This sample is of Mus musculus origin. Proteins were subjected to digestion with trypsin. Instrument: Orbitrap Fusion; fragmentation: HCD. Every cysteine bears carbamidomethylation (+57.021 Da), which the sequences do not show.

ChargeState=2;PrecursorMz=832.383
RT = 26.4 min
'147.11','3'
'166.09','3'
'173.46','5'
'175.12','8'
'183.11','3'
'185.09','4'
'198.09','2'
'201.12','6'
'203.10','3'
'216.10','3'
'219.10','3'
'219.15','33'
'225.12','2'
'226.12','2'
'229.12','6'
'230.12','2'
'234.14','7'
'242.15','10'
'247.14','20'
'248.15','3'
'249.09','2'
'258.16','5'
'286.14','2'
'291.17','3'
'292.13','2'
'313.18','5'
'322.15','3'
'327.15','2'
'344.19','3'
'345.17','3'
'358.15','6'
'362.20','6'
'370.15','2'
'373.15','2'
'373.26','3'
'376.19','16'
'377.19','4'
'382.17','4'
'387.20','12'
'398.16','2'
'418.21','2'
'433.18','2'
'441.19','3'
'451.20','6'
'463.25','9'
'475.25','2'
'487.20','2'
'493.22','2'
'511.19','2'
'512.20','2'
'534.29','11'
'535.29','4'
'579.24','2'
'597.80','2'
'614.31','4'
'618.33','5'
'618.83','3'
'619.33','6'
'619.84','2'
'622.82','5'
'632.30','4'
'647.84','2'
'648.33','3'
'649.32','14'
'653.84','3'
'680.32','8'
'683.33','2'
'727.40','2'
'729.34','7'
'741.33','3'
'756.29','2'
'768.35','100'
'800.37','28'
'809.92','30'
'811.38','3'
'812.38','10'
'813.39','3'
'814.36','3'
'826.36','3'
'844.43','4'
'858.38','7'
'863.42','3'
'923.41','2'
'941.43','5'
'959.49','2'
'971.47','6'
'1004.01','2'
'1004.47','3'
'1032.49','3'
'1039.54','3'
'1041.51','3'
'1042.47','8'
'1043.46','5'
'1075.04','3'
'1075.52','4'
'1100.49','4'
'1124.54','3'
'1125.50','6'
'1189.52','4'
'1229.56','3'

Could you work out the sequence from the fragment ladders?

The precursor appears at m/z 832.383 with charge 2+; its neutral mass is 1662.751 Da.

Stepping through the y ions from the C-terminus, beginning from water plus a proton (19.018):
y1 147.11: +128.09 = K
y2 234.14: +87.03 = S
y3 362.20: +128.06 = Q
y4 463.25: +101.05 = T
y5 534.29: +71.04 = A
y6 649.32: +115.03 = a gap consistent with D
y7 812.38: +163.06 = Y
y8 941.43: +129.05 = E
y9 1042.47: +101.04 = T
y10 1189.52: +147.05 = M(+15.99)
Interval from the last y ion to the full peptide (MH+): 474.24 = an unresolved gap

b series | from N-terminus | start H+ (1.007):
b2 247.14: +246.13 = perhaps F + V (order unknown)
b3 376.19: +129.05 = E
b4 475.25: +99.06 = V

These singly charged ions give only part of the sequence: [246.13]EVM[Oxidation]TEY[115.03]ATQSK.

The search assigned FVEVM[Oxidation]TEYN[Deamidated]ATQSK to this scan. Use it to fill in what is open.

FV weighs 246.137, for the gap of 246.13.
N[Deamidated] weighs 115.027, for the gap of 115.03.
Calculated mass 1662.745 Da; observed 1662.751 Da.

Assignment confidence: near certain
Annotated peaks: [(147.11, "y1+ +K"), (234.14, "y2+ +S"), (362.20, "y3+ +Q"), (463.25, "y4+ +T"), (534.29, "y5+ +A"), (649.32, "y6+ +N[Deamidated]"), (812.38, "y7+ +Y"), (941.43, "y8+ +E"), (1042.47, "y9+ +T"), (1189.52, "y10+ +M[Oxidation]"), (247.14, "b2+ +FV"), (376.19, "b3+ +E"), (475.25, "b4+ +V"), (344.19, "y3-H2O+"), (345.17, "y3-NH3+"), (923.41, "y8-H2O+"), (1125.50, "y10-CH4SO+"), (219.15, "a2+")]